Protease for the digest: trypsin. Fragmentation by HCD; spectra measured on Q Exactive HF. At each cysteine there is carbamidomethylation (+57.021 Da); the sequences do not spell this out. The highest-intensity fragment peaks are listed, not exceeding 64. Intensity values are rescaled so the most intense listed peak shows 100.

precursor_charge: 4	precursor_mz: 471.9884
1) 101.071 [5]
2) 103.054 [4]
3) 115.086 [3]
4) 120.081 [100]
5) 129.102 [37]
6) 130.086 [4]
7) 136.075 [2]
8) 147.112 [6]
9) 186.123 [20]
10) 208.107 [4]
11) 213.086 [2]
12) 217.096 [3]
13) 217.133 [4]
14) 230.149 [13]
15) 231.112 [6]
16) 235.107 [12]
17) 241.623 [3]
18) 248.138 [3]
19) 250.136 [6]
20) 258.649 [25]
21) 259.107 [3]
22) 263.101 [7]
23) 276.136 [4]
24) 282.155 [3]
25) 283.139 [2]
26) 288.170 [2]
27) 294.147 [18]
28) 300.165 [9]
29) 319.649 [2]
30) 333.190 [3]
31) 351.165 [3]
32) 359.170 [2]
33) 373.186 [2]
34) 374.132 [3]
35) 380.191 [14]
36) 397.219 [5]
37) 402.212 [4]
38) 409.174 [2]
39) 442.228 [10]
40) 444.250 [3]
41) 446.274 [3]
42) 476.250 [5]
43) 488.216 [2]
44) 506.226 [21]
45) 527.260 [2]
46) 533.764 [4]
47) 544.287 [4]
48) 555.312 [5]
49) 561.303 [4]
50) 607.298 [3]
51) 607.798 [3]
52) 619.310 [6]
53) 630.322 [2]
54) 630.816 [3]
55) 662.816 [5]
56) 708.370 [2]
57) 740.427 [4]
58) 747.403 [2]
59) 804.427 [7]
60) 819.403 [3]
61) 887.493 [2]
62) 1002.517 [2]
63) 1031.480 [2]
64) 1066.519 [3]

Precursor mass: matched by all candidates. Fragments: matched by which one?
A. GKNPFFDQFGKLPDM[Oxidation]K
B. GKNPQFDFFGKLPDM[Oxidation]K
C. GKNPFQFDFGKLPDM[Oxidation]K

C, i.e. GKNPFQFDFGKLPDM[Oxidation]K.

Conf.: confident
Labelled peaks: {"147.11": "y1", "294.15": "y2", "409.17": "y3", "506.23": "y4", "619.31": "y5", "747.40": "y6", "804.43": "y7", "476.25": "y8^2", "1066.52": "y9", "533.76": "y9^2", "607.30": "y10^2", "186.12": "b2", "300.17": "b3", "397.22": "b4", "544.29": "b5", "129.10": "y1-H2O", "130.09": "y1-NH3", "230.15": "y2-CH4SO", "276.14": "y2-H2O", "442.23": "y4-CH4SO", "488.22": "y4-H2O", "555.31": "y5-CH4SO", "740.43": "y7-CH4SO", "887.49": "y8-CH4SO", "444.25": "y8-CH4SO^2", "1002.52": "y9-CH4SO", "662.82": "y11-NH3^2", "282.16": "b3-H2O", "283.14": "b3-NH3", "380.19": "b4-NH3", "527.26": "b5-NH3", "213.09": "int(PD)", "235.11": "int(FD-CO)", "263.10": "int(FD)", "333.19": "int(FGK)", "359.17": "int(NPF)", "373.19": "int(PFQ)", "446.27": "int(FGKL)", "101.07": "Q immonium", "120.08": "F immonium", "607.80": "y10^2 isotope"}